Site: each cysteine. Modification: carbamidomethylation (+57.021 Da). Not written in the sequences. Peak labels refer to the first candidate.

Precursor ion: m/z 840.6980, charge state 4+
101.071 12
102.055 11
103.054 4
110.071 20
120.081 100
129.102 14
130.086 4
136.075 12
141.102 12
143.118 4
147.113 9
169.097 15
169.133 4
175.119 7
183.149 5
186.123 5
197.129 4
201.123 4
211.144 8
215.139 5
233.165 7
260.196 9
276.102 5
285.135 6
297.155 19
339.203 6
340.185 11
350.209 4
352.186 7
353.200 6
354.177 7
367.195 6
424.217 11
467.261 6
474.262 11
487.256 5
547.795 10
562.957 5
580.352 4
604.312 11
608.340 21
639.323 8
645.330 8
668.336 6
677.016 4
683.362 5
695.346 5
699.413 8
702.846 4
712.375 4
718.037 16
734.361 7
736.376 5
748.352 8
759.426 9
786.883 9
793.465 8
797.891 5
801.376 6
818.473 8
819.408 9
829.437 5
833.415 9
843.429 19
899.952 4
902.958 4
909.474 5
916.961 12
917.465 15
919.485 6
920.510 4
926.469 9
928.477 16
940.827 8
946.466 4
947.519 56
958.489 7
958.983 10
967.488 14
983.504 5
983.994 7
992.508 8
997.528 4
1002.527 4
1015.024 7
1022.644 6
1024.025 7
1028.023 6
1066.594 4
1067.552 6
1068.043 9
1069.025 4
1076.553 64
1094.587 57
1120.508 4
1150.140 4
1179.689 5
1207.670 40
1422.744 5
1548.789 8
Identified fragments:
101.071  immonium Q
102.055  immonium E
110.071  immonium H
120.081  immonium F
169.097  b2-NH3
169.133  PV-CO internal
183.149  PL-CO internal
186.123  b2
197.129  PV internal
201.123  y2-H2O
211.144  PL internal
215.139  TL internal
285.135  HF internal
297.155  PAQ internal
340.185  PLE internal
353.200  b7^2
354.177  PAQG internal
467.261  PAQGL internal
474.262  b9^2
487.256  PLEF internal
547.795  b10^2
604.312  y5
608.340  b6
718.037  y20^3
786.883  y14^2
818.473  b8
843.429  y15^2
928.477  y17^2
947.519  b9
983.504  y18-H2O^2
983.994  y18-NH3^2
992.508  y18^2
1028.023  y19^2
1066.594  a10
1067.552  y20-H2O^2
1068.043  y20-NH3^2
1076.553  y20^2
1094.587  b10
1207.670  b11
Best candidate: KGPEPVPLEFIPAQGLLGRPGELCAQHFTLS selected as M+1
Confidence in the match: probable
PTMs: only the fixed ones | Chemical formula: C153H240N40O43S | Monoisotopic mass: 3357.7544 Da | Share of listed intensity explained: 61% | Bond coverage: 13 of 30 | Protein match: Nucleolar complex protein 4 homolog (NOC4L, Q9BVI4)

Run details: Sampled organism(s): Homo sapiens. Sample conditions: strain: primary erythroid progenitor (CFU-E) cells; material: whole cell lysate; clinical group: healthy donor; treatment: unstimulated, growth factor deprived; method: label-free LC-MS/MS, Q Exactive. Fragmentation type: HCD.